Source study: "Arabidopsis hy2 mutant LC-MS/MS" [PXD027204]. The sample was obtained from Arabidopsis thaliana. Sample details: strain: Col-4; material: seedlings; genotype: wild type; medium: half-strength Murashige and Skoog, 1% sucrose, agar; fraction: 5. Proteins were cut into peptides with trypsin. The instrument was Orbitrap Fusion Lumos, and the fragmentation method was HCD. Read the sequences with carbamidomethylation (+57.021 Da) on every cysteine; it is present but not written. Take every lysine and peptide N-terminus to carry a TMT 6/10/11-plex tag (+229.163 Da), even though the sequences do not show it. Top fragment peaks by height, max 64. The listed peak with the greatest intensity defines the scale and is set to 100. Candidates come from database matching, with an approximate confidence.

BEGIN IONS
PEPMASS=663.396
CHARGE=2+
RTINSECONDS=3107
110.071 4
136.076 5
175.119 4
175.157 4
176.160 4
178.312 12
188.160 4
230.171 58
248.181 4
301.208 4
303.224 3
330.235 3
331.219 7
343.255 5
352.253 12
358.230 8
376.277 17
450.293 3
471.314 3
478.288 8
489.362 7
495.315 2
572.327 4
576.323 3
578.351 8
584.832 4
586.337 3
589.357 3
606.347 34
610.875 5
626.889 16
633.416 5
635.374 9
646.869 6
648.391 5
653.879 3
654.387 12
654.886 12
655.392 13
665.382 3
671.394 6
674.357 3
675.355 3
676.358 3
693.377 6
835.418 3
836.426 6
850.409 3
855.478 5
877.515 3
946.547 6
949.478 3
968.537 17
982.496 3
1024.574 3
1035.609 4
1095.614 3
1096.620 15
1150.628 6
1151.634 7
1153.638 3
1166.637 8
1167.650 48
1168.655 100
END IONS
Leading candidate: QLAELSGK + a sodium ion in place of a proton (+21.982 Da) (site open)
Reliability: 35%
Neutral mass: 1324.777 Da
Fragment assignments:
intact tag: 230.171
a1: 330.235
b1: 358.230
y1: 376.277
b2: 471.314
y4: 633.416
p-18^2: 654.387
p-17^2: 654.886
p-17^2 iso1: 655.392
a4: 665.382
b4: 693.377
y6: 855.478